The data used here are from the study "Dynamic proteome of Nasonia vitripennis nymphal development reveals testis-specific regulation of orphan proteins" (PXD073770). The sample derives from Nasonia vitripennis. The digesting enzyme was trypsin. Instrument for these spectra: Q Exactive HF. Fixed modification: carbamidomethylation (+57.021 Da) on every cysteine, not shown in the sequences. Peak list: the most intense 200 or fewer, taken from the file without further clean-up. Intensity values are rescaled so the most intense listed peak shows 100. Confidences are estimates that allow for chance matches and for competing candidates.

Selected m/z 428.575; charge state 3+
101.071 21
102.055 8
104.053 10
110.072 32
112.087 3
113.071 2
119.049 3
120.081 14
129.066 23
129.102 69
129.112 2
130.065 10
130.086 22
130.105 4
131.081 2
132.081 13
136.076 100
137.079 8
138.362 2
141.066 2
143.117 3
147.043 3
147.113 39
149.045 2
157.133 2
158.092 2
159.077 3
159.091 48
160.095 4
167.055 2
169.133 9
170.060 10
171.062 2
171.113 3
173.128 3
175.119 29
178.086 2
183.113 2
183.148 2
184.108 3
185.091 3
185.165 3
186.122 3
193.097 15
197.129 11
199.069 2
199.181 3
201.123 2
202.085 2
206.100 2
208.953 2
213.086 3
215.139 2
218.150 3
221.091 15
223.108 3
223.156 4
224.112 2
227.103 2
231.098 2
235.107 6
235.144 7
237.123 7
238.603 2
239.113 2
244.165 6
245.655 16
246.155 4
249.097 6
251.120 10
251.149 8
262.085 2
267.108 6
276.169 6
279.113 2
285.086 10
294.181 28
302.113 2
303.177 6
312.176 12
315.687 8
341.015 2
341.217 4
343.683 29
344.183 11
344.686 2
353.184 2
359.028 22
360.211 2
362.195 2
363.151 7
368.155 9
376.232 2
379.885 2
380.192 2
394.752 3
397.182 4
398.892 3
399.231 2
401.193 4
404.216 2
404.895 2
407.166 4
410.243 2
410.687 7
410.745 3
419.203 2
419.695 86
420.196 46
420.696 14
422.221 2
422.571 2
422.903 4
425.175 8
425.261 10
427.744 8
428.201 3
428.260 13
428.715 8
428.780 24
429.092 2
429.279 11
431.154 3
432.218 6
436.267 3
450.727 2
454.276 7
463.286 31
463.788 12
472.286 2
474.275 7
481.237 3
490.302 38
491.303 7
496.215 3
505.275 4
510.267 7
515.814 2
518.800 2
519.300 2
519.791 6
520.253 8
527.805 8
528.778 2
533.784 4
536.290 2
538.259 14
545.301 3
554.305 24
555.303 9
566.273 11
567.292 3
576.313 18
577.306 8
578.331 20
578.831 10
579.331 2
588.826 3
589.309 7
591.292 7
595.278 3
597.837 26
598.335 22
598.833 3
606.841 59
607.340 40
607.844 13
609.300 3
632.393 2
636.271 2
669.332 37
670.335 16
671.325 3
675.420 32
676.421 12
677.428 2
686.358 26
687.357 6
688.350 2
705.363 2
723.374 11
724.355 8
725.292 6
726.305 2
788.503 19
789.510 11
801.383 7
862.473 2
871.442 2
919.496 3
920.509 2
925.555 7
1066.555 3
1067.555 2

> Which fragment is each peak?
101.071 a2, 102.055 Imm-E, 110.072 Imm-H, 120.081 Imm-F, 129.066 b2, 129.102 y1-H2O, 130.086 y1-NH3, 147.113 y1, 197.129 y3(2+), 245.655 y4(2+), 246.155 y4(2+) iso1, 276.169 y2-H2O, 294.181 y2, 368.155 internal TEH, 380.192 internal EHL, 394.752 y7(2+), 404.895 y11(3+), 422.571 precursor-H2O(3+), 422.903 precursor-NH3(3+), 425.175 internal GTEH, 436.267 internal HLGK, 463.286 y8(2+), 463.788 y8(2+) iso1, 481.237 internal TEHL, 490.302 y4, 491.303 y4 iso1, 496.215 b5, 518.800 y9-H2O(2+), 519.300 y9-H2O(2+) iso1, 527.805 y9(2+), 578.331 y10(2+), 578.831 y10(2+) iso1, 579.331 y10(2+) iso2, 591.292 b6-H2O, 597.837 y11-H2O(2+), 598.335 y11-H2O(2+) iso1, 598.833 y11-H2O(2+) iso2, 606.841 y11(2+), 607.340 y11(2+) iso1, 607.844 y11(2+) iso2, 609.300 b6, 675.420 y6, 676.421 y6 iso1, 677.428 y6 iso2, 788.503 y7, 789.510 y7 iso1, 925.555 y8

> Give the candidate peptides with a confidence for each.
* AGTEHLGKPVFK	high